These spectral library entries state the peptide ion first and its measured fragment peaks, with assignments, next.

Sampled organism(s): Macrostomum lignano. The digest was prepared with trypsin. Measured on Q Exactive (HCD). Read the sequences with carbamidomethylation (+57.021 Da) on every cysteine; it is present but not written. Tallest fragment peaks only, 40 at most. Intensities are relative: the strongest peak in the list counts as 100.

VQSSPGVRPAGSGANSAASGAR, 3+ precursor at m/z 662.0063
(101.072, 4) = imm. Q
(110.072, 4)
(117.103, 26)
(129.102, 3)
(136.076, 5)
(147.113, 2)
(175.119, 6) = y1
(194.081, 6)
(198.088, 3) = int. QS-H2O
(200.140, 2) = a2
(211.108, 18) = b2-NH3
(216.098, 4) = int. QS
(228.135, 33) = b2
(297.156, 5) = b3-H2O
(315.166, 4) = b3
(367.162, 2)
(384.187, 3) = b4-H2O
(390.211, 3) = y4
(393.225, 2)
(461.247, 5) = y5
(532.286, 4) = y6
(599.326, 6)
(616.974, 2)
(619.317, 4) = y7
(622.978, 4)
(654.248, 3)
(665.334, 2) = y15++
(733.361, 3) = y8
(743.383, 2) = y17++
(783.395, 7) = y18-NH3++
(791.907, 52) = y18++
(826.913, 2) = y19-NH3++
(835.423, 22) = y19++
(860.928, 2) = b20-H2O++
(863.933, 3)
(869.935, 5) = b20++
(878.940, 100) = y20++
(934.458, 8) = y21-NH3++
(942.968, 6) = y21++
(1173.563, 5) = y14
ID confidence: almost certain, 99%

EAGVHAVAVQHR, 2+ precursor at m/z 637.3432
(101.072, 10) = imm. Q
(110.072, 79) = imm. H
(115.087, 6)
(129.103, 68)
(130.087, 14)
(147.113, 21)
(169.097, 6)
(175.119, 56) = y1
(183.077, 6) = b2-H2O
(209.104, 21) = int. HA
(209.178, 100)
(212.103, 14)
(218.150, 14)
(226.119, 13)
(240.135, 6)
(244.130, 12)
(258.109, 16) = b3
(311.172, 16)
(312.179, 6) = y2
(328.198, 11)
(329.182, 25)
(346.209, 13)
(440.238, 6) = y3
(459.258, 43) = y8++
(466.241, 12) = a5
(476.225, 16) = b5-H2O
(494.237, 15) = b5
(539.306, 13) = y4
(547.262, 12) = b6-H2O
(565.274, 15) = b6
(610.343, 39) = y5
(628.338, 43) = precursor-H2O++
(630.358, 12)
(646.331, 10) = b7-H2O
(709.411, 51) = y6
(780.449, 76) = y7
(830.475, 14)
(917.508, 37) = y8
(928.474, 10)
(1145.578, 13)
ID confidence: almost certain, 99%

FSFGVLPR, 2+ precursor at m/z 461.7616
(103.055, 3)
(120.081, 100) = imm. F
(129.103, 3)
(136.076, 3)
(147.113, 1)
(159.092, 3)
(162.092, 7)
(175.119, 6) = y1
(205.098, 2) = int. FG
(207.113, 25) = a2
(208.952, 6)
(208.964, 24)
(212.140, 1)
(217.097, 4) = b2-H2O
(217.134, 4)
(227.103, 3)
(235.108, 8) = b2
(255.145, 11) = y2-NH3
(272.172, 7) = y2
(292.130, 2) = int. SFG
(304.165, 3) = int. FGV
(351.203, 1)
(385.256, 8) = y3
(484.325, 7) = y4
(541.346, 29) = y5
(677.369, 1)
(688.415, 28) = y6
(775.449, 15) = y7
(785.435, 1)
ID confidence: almost certain, 99%

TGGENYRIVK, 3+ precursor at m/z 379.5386
(102.055, 29) = imm. E
(113.071, 9)
(115.051, 23) = int. GG
(120.081, 16)
(129.102, 62) = y1-H2O
(130.086, 52) = y1-NH3
(131.082, 32) = a2
(133.086, 13)
(136.076, 13) = imm. Y
(141.066, 17) = b2-H2O
(147.113, 55) = y1
(159.077, 35) = b2
(177.112, 8)
(187.071, 11) = int. GE
(209.876, 11)
(209.889, 41)
(222.124, 26)
(244.093, 10) = int. EN
(246.181, 14) = y2
(250.155, 9)
(251.047, 69)
(283.175, 100)
(339.153, 5)
(354.006, 8)
(396.740, 9) = y6++
(452.256, 10) = y7-H2O++
(461.261, 14) = y7++
(489.774, 22) = y8++
(515.367, 14) = y4
(518.283, 44) = y9++
(677.300, 20)
(678.429, 9) = y5
(733.360, 8)
(762.386, 11)
(790.383, 12)
(792.472, 24) = y6
(861.452, 12)
(889.449, 16)
ID confidence: almost certain, 99%